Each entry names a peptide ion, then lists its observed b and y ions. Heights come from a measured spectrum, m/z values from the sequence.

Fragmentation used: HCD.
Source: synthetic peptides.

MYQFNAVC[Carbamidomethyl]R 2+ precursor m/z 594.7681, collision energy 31
175.12[80] "y1"
295.11[170] "b2"
335.15[200] "y2"
423.17[150] "b3"
434.22[190] "y3"
447.72[10] "y7(2+)"
505.26[200] "y4"
529.25[10] "y8(2+)"
570.24[20] "b4"
619.30[480] "y5"
766.37[1000] "y6"
894.43[830] "y7"
1057.49[170] "y8"

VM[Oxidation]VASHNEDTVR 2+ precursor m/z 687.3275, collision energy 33
175.12[241] "y1"
247.11[1000] "b2"
274.19[34] "y2"
346.18[396] "b3"
375.24[379] "y3"
417.22[121] "b4"
435.71[224] "y7(2+)"
479.22[224] "y8(2+)"
490.26[121] "y4"
504.25[17] "b5"
514.74[310] "y9(2+)"
564.28[569] "y10(2+)"
619.30[121] "y5"
637.79[362] "y11(2+)"
641.31[34] "b6"
733.35[431] "y6"
755.35[34] "b7"
870.41[483] "y7"
957.44[879] "y8"
999.42[69] "b9"
1028.48[811] "y9"
1127.54[655] "y10"

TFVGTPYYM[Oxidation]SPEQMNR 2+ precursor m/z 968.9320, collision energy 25
175.12[60] "y1"
249.12[370] "b2"
348.19[80] "b3"
405.21[50] "b4"
420.20[50] "y3"
506.26[150] "b5"
548.26[80] "y4"
716.31[700] "y11(2+)"
766.83[120] "y12(2+)"
774.36[190] "y6"
795.34[90] "y13(2+)"
844.87[170] "y14(2+)"
861.39[210] "y7"
1008.42[140] "y8"
1171.49[140] "y9"
1334.55[100] "y10"
1431.60[1000] "y11"
1532.65[50] "y12"
1589.67[120] "y13"

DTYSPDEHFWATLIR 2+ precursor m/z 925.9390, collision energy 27
175.12[160] "y1"
217.08[140] "b2"
380.15[150] "b3"
467.18[190] "b4"
573.37[130] "y5"
692.85[1000] "y11(2+)"
736.37[330] "y12(2+)"
759.45[220] "y6"
817.90[190] "y13(2+)"
868.43[250] "y14(2+)"
906.52[200] "y7"
945.36[100] "b8"
1043.58[240] "y8"
1092.43[120] "b9"
1172.62[130] "y9"
1278.51[100] "b10"
1384.70[530] "y11"
1471.73[190] "y12"

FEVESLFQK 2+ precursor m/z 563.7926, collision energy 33
147.11[60] "y1"
275.17[170] "y2"
277.12[860] "b2"
376.19[50] "b3"
422.24[270] "y3"
425.74[20] "y7(2+)"
535.32[80] "y4"
622.36[400] "y5"
705.35[30] "b6"
751.40[480] "y6"
850.47[1000] "y7"
979.51[210] "y8"